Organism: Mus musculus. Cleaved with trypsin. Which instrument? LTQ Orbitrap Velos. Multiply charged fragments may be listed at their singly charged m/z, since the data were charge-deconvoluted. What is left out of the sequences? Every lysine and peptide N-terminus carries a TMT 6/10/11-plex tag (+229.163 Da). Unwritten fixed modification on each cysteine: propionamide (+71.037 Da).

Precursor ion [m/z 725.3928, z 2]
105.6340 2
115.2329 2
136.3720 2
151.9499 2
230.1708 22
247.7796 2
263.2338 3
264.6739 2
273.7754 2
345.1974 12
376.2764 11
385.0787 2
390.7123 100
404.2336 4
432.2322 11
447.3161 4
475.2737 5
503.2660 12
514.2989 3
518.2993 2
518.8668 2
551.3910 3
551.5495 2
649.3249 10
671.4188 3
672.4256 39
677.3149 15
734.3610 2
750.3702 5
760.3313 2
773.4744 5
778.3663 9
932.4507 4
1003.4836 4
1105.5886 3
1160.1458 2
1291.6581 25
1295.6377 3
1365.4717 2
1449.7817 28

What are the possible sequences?
DSACTPGAAK
Est. probability: 0.99

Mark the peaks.
376.2764 y_1 +K; 447.3161 y_2 +A; 672.4256 y_5 +PGA; 773.4744 y_6 +T; 1105.5886 y_9 +SAC; 345.1974 b_1 +D; 432.2322 b_2 +S; 503.2660 b_3 +A; 677.3149 b_4 +C; 778.3663 b_5 +T; 932.4507 b_7 +PG; 1003.4836 b_8 +A; 404.2336 a_2; 475.2737 a_3; 750.3702 a_5; 1449.7817 precursor; 230.1708 cleaved tag

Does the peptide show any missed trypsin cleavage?
Zero missed sites.

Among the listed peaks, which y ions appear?
y1, y2, y5, y6 and y9.